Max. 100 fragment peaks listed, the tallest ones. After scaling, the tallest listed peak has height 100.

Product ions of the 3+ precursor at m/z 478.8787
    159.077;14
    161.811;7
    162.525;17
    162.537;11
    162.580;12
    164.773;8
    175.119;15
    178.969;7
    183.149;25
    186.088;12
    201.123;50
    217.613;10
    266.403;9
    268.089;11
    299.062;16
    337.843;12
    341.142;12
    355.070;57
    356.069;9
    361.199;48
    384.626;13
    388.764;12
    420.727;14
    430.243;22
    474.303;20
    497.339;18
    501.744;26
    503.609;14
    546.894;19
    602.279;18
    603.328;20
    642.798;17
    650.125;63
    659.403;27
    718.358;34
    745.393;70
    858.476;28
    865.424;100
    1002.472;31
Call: SANC(cam)HFDIEWR (prob. 99%)
Share of listed intensity explained: 31%
Cleavages seen: 7 of 10
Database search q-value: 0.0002
From protein: Fascin (LOC113050118, A0A6P6K8K4)
Position in protein: 328-338
Measured neutral mass: 1433.614 Da
Order not shown by the fragments: S1-A2, N3-C4, I8-E9
Ion assignments:
  865.424 y6
  361.199 y2
  718.358 y5
  1002.472 y7
  501.744 y7++
  603.328 y4
  175.119 y1
  159.077 b2

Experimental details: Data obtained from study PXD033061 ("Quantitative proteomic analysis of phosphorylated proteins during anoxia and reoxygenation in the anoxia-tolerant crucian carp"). The sample under study is from Carassius carassius. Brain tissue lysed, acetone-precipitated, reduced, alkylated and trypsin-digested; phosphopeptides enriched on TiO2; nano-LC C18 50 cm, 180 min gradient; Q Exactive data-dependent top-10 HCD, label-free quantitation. Experimental condition: material: brain; extract: phosphopeptides (TiO2 enrichment). Digest: trypsin. Acquired on Q Exactive.